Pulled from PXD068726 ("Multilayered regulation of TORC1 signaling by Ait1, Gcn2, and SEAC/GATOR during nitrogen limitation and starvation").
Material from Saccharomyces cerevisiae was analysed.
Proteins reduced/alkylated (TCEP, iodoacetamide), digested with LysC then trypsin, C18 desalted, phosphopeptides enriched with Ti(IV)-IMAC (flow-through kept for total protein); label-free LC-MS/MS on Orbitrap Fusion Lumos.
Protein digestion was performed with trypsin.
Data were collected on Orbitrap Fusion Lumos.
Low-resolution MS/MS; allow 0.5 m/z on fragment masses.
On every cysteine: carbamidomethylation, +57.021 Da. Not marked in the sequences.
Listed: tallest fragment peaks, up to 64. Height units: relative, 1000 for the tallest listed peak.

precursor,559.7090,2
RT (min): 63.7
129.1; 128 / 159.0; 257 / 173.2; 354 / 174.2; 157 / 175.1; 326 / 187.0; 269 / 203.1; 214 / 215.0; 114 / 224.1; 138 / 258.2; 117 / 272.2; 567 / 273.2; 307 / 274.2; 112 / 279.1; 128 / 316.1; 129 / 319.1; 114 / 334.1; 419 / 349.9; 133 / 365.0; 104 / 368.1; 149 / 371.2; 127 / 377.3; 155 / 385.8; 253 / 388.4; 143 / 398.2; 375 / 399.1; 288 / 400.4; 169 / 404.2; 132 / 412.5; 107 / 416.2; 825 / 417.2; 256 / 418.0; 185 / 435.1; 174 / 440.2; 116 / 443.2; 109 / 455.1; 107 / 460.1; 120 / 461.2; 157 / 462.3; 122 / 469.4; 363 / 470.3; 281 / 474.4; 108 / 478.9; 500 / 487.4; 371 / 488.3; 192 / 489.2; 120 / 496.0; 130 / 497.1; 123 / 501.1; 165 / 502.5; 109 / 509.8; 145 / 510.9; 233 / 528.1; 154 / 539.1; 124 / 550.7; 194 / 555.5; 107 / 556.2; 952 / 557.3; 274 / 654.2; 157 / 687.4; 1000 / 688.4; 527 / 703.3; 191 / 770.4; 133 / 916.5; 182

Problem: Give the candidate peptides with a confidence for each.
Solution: DAM(+15.99)MS(+79.97)APGSR [95%]

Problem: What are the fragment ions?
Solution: a2 (159.0), y1 (175.1), b2 (187.0), b3-H2O (316.1), y3 (319.1), b3 (334.1), y4 (416.2), y4 isotope (417.2), y5 (487.4), precursor-H3PO4^2 (510.9), precursor-H2O^2 (550.7), y6-H3PO4 (556.2), y6-H3PO4 isotope (557.3), y6 (654.2), y7-H3PO4 (687.4), y7-H3PO4 isotope (688.4), b6 (703.3)

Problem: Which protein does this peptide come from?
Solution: ATP-dependent RNA helicase DED1 (DED1, P06634), residues 531 to 540.

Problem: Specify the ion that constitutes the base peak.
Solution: The signal at m/z 687.4 corresponds to y7-H3PO4, namely the last 7 residues (MSAPGSR), charge 1+ after loss of phosphoric acid.